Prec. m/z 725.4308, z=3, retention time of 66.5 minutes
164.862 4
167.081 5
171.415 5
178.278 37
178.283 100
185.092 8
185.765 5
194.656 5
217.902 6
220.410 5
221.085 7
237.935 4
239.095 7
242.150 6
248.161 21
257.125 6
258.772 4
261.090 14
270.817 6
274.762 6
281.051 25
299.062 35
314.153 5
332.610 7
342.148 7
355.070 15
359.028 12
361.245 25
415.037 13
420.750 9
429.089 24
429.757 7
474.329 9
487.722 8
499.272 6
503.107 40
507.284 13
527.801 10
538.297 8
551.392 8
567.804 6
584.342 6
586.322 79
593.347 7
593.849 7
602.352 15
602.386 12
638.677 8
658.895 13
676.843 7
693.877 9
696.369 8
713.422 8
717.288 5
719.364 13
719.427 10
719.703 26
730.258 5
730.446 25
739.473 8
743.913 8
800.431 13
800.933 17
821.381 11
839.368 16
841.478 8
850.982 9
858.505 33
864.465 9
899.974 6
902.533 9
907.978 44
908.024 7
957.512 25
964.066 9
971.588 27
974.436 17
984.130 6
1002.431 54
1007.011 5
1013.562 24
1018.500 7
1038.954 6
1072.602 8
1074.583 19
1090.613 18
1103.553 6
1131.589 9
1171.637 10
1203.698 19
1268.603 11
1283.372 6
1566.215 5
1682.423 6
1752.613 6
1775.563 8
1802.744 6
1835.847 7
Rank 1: KPVIISTYSTLLQQQILTK
ID confidence: very high
Alternatives: none
Mods: none; Monoisotopic mass: 2173.2722 Da; Precursor error: -0.8 ppm; Matched intensity: 24%; Protein match: 3'-5' exonuclease DinG (dinG, P54394); Location: 307-325; Precursor neutral mass: 2173.271 Da; Stretches of unproven order: K1-I5, S6-T7, S9-T10, T18-K19
Ions assigned:
m/z 248.161: y2
m/z 361.245: y3
m/z 420.750: y7-H2O^2+
m/z 429.757: y7^2+
m/z 474.329: y4
m/z 551.392: b5
m/z 593.347: b11-H2O^2+
m/z 593.849: b11-H2O^2+ isotope
m/z 602.352: b11^2+
m/z 602.386: y5
m/z 658.895: b12^2+
m/z 713.422: y6-NH3
m/z 719.427: p-H2O^3+
m/z 730.446: y6
m/z 739.473: b7
m/z 841.478: y7-NH3
m/z 850.982: b15^2+
m/z 858.505: y7
m/z 902.533: b8
m/z 964.066: b17^2+
m/z 971.588: y8
m/z 1072.602: b10-H2O
m/z 1090.613: b10
m/z 1203.698: b11

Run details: Taxonomy: Bacillus subtilis subsp. subtilis str. 168. Experimental condition: strain: 168; material: cells, soluble proteome; treatment: in-cell crosslinking with DSSO; extract: crosslinked peptides enriched by cation exchange and size exclusion chromatography. Enzyme: trypsin. The instrument was Orbitrap Fusion Lumos.